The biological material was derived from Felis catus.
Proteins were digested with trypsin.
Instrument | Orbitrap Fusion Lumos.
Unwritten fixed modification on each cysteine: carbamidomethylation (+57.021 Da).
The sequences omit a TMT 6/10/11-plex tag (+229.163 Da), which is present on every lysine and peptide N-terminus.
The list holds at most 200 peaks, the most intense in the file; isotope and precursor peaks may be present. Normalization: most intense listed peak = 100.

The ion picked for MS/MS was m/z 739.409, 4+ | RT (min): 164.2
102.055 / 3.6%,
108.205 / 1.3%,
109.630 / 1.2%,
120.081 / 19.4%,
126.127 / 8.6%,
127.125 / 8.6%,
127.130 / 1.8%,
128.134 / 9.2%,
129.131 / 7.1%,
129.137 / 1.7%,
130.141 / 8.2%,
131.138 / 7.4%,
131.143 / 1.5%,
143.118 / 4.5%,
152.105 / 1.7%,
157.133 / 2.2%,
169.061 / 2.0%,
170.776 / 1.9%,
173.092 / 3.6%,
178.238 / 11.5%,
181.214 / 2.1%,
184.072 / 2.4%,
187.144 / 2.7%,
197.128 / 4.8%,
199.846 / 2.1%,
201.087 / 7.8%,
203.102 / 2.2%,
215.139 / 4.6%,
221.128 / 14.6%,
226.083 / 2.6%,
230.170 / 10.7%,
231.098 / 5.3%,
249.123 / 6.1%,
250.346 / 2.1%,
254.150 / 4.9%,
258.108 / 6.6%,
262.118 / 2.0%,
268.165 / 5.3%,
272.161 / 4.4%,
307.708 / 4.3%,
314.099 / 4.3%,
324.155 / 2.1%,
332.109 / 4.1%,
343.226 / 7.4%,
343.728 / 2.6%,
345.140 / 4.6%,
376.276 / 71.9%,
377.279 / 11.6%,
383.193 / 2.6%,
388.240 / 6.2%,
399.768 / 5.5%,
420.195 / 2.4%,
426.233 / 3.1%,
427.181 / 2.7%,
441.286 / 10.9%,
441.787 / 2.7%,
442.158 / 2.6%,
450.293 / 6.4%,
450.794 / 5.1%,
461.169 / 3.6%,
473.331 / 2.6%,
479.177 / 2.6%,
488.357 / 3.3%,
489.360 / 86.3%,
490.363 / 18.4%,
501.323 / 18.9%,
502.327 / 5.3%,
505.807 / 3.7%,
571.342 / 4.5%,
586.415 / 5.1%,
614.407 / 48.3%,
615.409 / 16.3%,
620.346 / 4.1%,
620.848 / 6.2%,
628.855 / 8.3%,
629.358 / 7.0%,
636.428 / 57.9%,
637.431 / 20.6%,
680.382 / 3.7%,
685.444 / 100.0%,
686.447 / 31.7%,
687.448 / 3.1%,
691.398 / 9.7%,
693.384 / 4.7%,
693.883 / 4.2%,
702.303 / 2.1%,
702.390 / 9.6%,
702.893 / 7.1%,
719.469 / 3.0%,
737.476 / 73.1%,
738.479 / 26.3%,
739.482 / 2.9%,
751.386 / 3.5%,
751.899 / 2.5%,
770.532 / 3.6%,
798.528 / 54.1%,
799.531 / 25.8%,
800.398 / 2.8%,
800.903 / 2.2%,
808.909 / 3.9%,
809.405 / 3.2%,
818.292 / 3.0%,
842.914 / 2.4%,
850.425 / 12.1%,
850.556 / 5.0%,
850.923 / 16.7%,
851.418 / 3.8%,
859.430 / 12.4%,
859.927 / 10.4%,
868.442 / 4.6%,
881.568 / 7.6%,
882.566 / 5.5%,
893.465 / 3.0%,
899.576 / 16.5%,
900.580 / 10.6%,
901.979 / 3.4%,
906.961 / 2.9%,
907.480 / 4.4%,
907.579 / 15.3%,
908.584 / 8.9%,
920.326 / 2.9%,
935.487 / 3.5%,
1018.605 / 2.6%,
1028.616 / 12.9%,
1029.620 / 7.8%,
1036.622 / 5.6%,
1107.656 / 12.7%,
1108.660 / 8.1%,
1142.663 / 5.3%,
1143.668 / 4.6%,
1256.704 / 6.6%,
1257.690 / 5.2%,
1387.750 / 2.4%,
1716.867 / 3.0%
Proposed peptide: GTLLALTENNFDDTIAEGITFIK
Reliability: 0.99
Alternative assignments: n/a
Formula: C128[13C]8H218N28[15N]2O42
Explained intensity: 77%
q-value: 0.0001
From protein: protein disulfide-isomerase (TXNDC5, A0ABI7XHH0)
Neutral mass: 2953.607 Da
Annotation:
b(5)	685.444
y(2)	489.360
y(4)	737.476
y(1)	376.276
y(3)	636.428
b(6)	798.528
b(4)	614.407
b(5) M+1	686.447
y(4) M+1	738.479
b(6) M+1	799.531
y(3) M+1	637.431
imm. F	120.081
b(3)	501.323
y(2) M+1	490.363
b(7)	899.576
b(4) M+1	615.409
y(6)	907.579
int(TF-CO)	221.128
b(8)	1028.616
y(8)	1107.656
y(1) M+1	377.279
tag ion	230.170
b(7) M+1	900.580
tag reporter	128.134
y(6) M+1	908.584
tag reporter	126.127
tag reporter	127.125
tag reporter	130.141
y(8) M+1	1108.660
b(8) M+1	1029.620
int(AE)	201.087
b(7)-H2O	881.568
tag reporter	131.138
tag reporter	129.131
int(AEG)	258.108
b(10)	1256.704
b(2)	388.240
int(TF)	249.123
y(7)	1036.622
b(7)-H2O M+1	882.566
int(TE)	231.098
b(9)	1142.663
b(3) M+1	502.327
a(4)	586.415
y(5)	850.556
int(GIT-H2O)	254.150
int(TL-H2O)	197.128
int(TEN)	345.140
b(9) M+1	1143.668
int(TL)	215.139
int(GIT)	272.161
int(DDT-H2O)	314.099
int(DDT)	332.109
imm. E	102.055
a(6)	770.532
int(AE-CO)	173.092
b(5) M+2	687.448
b(14)-H2O	1716.867
y(4)-H2O	719.469
y(4) M+2	739.482
int(TL-CO)	187.144
a(3)	473.331
y(7)-H2O	1018.605
int(FDDT)	479.177
int(TE-CO)	203.102
int(NF)	262.118
tag reporter	127.130
tag reporter	129.137
tag reporter	131.143